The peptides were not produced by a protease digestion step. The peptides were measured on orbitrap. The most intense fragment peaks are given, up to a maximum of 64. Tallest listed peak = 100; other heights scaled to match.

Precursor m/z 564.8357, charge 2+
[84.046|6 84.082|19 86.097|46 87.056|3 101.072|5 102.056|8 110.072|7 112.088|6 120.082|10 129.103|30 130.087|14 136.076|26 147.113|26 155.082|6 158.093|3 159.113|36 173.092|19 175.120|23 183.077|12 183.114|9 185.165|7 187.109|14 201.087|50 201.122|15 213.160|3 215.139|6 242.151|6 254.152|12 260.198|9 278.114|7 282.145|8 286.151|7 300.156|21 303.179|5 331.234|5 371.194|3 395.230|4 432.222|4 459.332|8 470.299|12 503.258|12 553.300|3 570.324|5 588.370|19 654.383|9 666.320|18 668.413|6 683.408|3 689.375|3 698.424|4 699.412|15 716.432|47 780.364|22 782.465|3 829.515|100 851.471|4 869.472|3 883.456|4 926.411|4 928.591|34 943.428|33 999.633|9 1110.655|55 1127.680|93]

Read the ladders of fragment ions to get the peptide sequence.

The uncharged mass of the precursor at m/z 564.8357 (2+) is 1127.657 Da.

For the y series, read from the C-terminus and start from water plus a proton (19.018):
y1 147.113: +128.095 = K
y2 260.198: +113.085 = L/I
y3 331.234: +71.036 = A
y4 459.332: +128.098 = K
y5 588.370: +129.038 = E
y6 716.432: +128.062 = Q
y7 829.515: +113.083 = L/I
y8 928.591: +99.076 = V
y9 999.633: +71.042 = A
How far from the last y ion to MH+? 129.03 = E

Reading from the N-terminal end, the b series starts at a proton (1.007):
b2 201.087: +200.080 = possibly A + E, or C + P
b3 300.156: +99.069 = V
b ion 869.472: +569.316 = an unassigned stretch
Interval from the last b ion to the full peptide (MH+ less H2O): 241.18 = possibly K + L/I

EAVLQEKALK is the matched peptide, and its calculated mass is 1127.655 Da. The ladders do not distinguish L from I.

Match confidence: secure, 99%
Peak labels:
- imm(E-H2O), 84.046
- imm(K-NH3), 84.082
- imm(L/I), 86.097
- imm(Q), 101.072
- a1, 102.056
- y1-H2O, 129.103
- y1-NH3, 130.087
- y1, 147.113
- a2, 173.092
- b2-H2O, 183.077
- internal VL-CO, 185.165
- b2, 201.087
- internal VL, 213.160
- internal LQ, 242.151
- y2, 260.198
- b3-H2O, 282.145
- b3, 300.156
- y3, 331.234
- internal LQE, 371.194
- b4-H2O, 395.230
- y4, 459.332
- y5, 588.370
- y6-H2O, 698.424
- y6-NH3, 699.412
- y6, 716.432
- y7, 829.515
- b8-H2O, 851.471
- b8, 869.472
- y8, 928.591
- y9, 999.633